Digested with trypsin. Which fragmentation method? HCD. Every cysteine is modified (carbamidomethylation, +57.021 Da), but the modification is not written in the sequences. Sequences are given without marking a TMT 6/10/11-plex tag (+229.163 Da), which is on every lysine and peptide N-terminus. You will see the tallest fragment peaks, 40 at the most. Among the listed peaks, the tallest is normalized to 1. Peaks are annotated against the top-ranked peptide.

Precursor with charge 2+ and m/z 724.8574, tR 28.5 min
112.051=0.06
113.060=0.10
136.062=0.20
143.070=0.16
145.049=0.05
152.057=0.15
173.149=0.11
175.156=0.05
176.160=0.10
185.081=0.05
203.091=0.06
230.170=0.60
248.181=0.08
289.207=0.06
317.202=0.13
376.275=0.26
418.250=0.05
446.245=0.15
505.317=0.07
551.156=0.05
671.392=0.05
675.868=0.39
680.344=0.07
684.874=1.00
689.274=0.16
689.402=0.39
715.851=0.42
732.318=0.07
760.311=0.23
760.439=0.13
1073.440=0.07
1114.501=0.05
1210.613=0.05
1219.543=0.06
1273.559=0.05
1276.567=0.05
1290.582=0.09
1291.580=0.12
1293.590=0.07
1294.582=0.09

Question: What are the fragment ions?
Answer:
mz,ion
230.170,tag ion
289.207,a1
317.202,b1
376.275,y1
418.250,a2
446.245,b2
505.317,y2
671.392,y4-18
675.868,p-98(2+)
689.274,b3
689.402,y4
715.851,p-18(2+)
732.318,a4
760.311,b4
760.439,y5
1073.440,b7
1114.501,y7-18

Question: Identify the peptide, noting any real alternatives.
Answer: SEY[Phospho]APSEK (99%)

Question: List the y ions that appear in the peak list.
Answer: y1, y2, y4 and y5.

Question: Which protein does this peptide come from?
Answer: Phytanoyl-CoA dioxygenase, peroxisomal (PHYH, O14832), residues 109 to 116.

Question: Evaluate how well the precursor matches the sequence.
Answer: The m/z should be 724.8574 in theory, so the error is +0.1 ppm.

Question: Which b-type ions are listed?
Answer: b1, b2, b3, b4 and b7.